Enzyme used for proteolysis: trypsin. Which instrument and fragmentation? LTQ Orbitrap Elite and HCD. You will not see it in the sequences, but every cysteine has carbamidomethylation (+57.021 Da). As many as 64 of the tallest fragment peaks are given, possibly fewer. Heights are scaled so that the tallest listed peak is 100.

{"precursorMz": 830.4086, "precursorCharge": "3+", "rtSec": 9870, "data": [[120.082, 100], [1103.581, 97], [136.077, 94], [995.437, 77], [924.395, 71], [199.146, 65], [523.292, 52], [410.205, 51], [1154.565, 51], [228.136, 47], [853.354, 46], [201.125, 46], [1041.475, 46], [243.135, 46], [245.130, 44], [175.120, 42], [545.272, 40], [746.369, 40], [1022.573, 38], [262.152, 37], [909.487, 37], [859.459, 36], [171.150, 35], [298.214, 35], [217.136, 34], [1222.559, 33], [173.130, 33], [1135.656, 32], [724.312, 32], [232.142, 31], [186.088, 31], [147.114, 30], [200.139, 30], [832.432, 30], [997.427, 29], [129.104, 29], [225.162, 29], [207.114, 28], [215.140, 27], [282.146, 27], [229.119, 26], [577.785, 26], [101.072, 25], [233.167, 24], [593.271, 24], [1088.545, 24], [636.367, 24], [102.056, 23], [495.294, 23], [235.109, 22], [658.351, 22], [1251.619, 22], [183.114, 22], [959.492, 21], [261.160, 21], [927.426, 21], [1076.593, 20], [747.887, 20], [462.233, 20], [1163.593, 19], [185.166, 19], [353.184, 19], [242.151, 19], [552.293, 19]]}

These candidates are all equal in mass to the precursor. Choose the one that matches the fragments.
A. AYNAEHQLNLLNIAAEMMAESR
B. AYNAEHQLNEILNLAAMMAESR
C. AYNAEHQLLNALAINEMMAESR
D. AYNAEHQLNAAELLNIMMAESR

A = AYNAEHQLNLLNIAAEMMAESR.

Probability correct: 99%
Fragment matches: 175.120 y1; 262.152 y2; 462.233 y4; 593.271 y5; 724.312 y6; 853.354 y7; 924.395 y8; 995.437 y9; 1222.559 y11; 235.109 b2; 927.426 b8; 1041.475 b9; 1154.565 b10; 577.785 b10++; 747.887 b13++; 207.114 a2; 101.072 imm. Q; 102.056 imm. E; 136.077 imm. Y